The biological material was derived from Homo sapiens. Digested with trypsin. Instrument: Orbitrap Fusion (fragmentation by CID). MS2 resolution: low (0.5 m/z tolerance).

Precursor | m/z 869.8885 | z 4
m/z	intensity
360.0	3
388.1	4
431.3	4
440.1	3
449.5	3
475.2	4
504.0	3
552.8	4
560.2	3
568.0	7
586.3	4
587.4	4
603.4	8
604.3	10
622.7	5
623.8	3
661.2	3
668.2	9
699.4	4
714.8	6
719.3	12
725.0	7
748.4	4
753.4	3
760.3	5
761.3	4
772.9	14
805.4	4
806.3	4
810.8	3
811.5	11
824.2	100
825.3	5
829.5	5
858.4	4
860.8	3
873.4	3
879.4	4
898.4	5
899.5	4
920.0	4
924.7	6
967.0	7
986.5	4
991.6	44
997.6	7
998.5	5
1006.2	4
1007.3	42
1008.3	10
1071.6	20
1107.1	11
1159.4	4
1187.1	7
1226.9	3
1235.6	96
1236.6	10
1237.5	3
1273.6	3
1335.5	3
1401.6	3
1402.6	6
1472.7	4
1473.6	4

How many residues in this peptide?
28 amino acid residues.

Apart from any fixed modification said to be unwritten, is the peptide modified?
Yes: a TMT 6/10/11-plex tag on the N-terminus, carbamidomethylation on C6, carbamidomethylation on C9, carbamidomethylation on C11 and carbamidomethylation on C24.

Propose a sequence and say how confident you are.
[TMT6plex]-GTSEDC[Carbamidomethyl]QPC[Carbamidomethyl]AC[Carbamidomethyl]PLNIPSNNFSPTC[Carbamidomethyl]HLDR, secure, 99%

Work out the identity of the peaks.
388.1  b2
475.2  b3
586.3  b4-H2O
604.3  b4
668.2  b10++
719.3  b5
772.9  y13++
824.2  y21+++
829.5  y14++
879.4  b6
898.4  y7
967.0  b15++
991.6  y17++
1007.3  b7
1008.3  b7 isotope
1071.6  y18++
1107.1  y19++ or b18-H2O++
1187.1  y20++
1235.6  y21++
1335.5  b10

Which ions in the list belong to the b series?
b2, b3, b4, b5, b6, b7, b10 and b15.

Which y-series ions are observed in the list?
y7, y13, y14, y17, y18, y20 and y21.